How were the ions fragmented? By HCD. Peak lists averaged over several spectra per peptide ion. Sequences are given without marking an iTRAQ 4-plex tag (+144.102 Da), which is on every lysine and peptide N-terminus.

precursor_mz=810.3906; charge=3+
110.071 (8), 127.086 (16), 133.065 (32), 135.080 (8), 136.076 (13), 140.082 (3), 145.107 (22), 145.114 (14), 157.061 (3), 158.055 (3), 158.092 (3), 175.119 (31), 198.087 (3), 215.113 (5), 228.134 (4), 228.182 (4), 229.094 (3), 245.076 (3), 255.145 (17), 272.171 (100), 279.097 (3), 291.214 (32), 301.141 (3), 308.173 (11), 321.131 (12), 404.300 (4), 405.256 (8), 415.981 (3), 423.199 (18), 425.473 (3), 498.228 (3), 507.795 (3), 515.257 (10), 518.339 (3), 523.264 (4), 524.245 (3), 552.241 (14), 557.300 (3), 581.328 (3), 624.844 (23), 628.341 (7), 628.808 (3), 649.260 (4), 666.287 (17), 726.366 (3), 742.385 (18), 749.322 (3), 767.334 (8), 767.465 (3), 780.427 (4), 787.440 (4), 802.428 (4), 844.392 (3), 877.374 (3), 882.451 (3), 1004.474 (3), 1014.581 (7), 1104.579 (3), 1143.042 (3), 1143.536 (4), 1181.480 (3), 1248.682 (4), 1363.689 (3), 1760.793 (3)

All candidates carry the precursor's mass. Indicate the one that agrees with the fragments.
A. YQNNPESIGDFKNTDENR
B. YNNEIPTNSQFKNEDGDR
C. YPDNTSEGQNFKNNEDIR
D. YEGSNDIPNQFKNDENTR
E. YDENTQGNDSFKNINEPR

The answer is YDENTQGNDSFKNINEPR, option E.

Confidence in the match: confident
Marked peaks: 272.171 [y2]; 175.119 [y1]; 624.844 [y9++]; 145.107 [tag ion]; 423.199 [b2]; 742.385 [y6]; 255.145 [y2-NH3]; 666.287 [b4]; 552.241 [b3]; 136.076 [imm Y]; 308.173 [b1]; 515.257 [y4]; 767.334 [b5]; 1014.581 [y7]; 628.341 [y5]; 1248.682 [y9]; 228.134 [internal NI]; 649.260 [b4-NH3]; 158.092 [y1-NH3]; 581.328 [y8++]; 877.374 [b6-H2O]; 1181.480 [b9]; 524.245 [a3]; 498.228 [y4-NH3]; 882.451 [y14++]; 507.795 [y7++]; 844.392 [b12++]; 749.322 [b5-H2O]; 245.076 [internal DE]